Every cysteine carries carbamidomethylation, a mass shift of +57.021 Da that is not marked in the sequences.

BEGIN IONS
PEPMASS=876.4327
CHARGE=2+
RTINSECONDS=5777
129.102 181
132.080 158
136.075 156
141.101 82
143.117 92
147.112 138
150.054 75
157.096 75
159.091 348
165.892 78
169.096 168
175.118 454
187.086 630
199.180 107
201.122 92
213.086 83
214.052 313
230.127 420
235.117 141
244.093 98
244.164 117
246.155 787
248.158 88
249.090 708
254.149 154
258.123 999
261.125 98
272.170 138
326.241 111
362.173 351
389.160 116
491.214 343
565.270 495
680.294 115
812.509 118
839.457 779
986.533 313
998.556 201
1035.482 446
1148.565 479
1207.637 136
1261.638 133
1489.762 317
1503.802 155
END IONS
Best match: TM(ox)LELLNQLDGFDAR
Match probability: 99%
Calculated mass: 1750.8560 Da; Error: -2.9 ppm; Protein match: AAA+ ATPase domain-containing protein (PANT1444_LOCUS8048, A0A7S0EH91); Taxon: Phaeocystis antarctica; Neutral mass: 1750.851 Da
Matched peaks: y1 175.118 | y2 246.155 | y5 565.270 | y6 680.294 | y9 1035.482 | y10 1148.565 | y11 1261.638 | b2 249.090 | b3 362.173 | b4 491.214

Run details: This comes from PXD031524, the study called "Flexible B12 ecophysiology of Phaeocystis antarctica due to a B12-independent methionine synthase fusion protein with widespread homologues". Taxon: Phaeocystis antarctica. Protease: trypsin. Which instrument? Q Exactive.